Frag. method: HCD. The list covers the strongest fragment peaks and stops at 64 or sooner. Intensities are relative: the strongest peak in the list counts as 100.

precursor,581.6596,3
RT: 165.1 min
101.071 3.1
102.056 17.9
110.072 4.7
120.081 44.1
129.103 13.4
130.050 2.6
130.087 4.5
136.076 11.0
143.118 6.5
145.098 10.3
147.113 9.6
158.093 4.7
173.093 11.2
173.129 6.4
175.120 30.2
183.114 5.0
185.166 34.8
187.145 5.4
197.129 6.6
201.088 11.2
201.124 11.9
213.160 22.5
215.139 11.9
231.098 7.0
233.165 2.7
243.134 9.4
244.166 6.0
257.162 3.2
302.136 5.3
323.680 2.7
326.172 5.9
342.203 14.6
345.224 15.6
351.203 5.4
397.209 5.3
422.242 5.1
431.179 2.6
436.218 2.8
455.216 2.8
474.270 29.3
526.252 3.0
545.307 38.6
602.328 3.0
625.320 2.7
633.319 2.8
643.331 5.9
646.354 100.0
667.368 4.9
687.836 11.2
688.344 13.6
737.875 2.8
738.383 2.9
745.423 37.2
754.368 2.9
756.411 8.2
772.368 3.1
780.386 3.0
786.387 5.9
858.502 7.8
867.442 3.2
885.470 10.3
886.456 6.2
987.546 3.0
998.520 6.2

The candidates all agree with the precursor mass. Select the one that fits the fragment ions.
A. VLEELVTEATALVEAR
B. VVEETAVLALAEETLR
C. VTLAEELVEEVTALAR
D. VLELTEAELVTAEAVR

Result: D, VLELTEAELVTAEAVR. For the b and y ions, the match counts are 4 for A, 1 for B, 5 for C and 13 for D.

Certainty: 99%
Fragment matches:
* 175.12 = y1
* 345.22 = y3
* 474.27 = y4
* 545.31 = y5
* 646.35 = y6
* 323.68 = y6^2+
* 745.42 = y7
* 858.50 = y8
* 987.55 = y9
* 213.16 = b2
* 342.20 = b3
* 756.41 = b7
* 885.47 = b8
* 158.09 = y1-17
* 257.16 = y2-17
* 667.37 = b6-18
* 867.44 = b8-18
* 185.17 = a2
* 145.10 = internal TA-28
* 173.09 = internal TA
* 173.13 = internal VT-28
* 183.11 = internal VT-18
* 187.15 = internal LT-28
* 197.13 = internal LT-18
* 201.09 = internal EA
* 201.12 = internal VT
* 215.14 = internal LT
* 231.10 = internal TE
* 243.13 = internal LE
* 302.14 = internal TEA
* 431.18 = internal TEAE
* 102.06 = imm. E